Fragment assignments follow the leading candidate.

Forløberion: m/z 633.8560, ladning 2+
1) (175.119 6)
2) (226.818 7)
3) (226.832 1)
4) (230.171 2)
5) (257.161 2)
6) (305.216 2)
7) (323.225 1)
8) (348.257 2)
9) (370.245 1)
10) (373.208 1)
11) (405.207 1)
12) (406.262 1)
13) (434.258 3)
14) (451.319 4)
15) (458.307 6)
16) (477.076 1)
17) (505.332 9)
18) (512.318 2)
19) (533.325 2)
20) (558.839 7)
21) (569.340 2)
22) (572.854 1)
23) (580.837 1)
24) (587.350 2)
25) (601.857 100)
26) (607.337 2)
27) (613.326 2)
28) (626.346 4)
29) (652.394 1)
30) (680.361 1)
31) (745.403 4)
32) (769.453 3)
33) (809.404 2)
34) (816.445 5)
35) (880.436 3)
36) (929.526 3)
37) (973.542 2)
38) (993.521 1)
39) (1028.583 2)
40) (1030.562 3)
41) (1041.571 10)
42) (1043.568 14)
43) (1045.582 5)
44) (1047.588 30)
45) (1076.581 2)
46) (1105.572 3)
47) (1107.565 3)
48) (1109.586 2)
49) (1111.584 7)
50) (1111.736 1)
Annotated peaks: {"175.119": "y_1", "458.307": "y_4", "587.350": "y_5", "434.258": "b_1", "533.325": "b_2", "680.361": "b_3", "809.404": "b_4", "880.436": "b_5", "993.521": "b_6", "257.161": "y_2-NH3", "370.245": "y_3-NH3", "569.340": "y_5-H2O", "769.453": "y_7-CH4SO", "745.403": "b_4-CH4SO", "816.445": "b_5-CH4SO", "929.526": "b_6-CH4SO", "406.262": "a_1", "505.332": "a_2", "601.857": "precursor-CH4SO++", "305.216": "cleaved tag"}
Proposed peptides:
1. (tmtpro)-EVM(ox)EALVR | 90%
Modified residues: a TMTpro tag on the N-terminus and oxidation on M3
Calculated mass: 1265.6974 Da
Precursor mass error: +0.0 ppm
Backbone bonds with an ion: 7 of 7
Measured neutral mass: 1265.697 Da
Order not fixed by the main ion series: none

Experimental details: Proteolysis: trypsin. Mass spectrometer used: Orbitrap Fusion Lumos.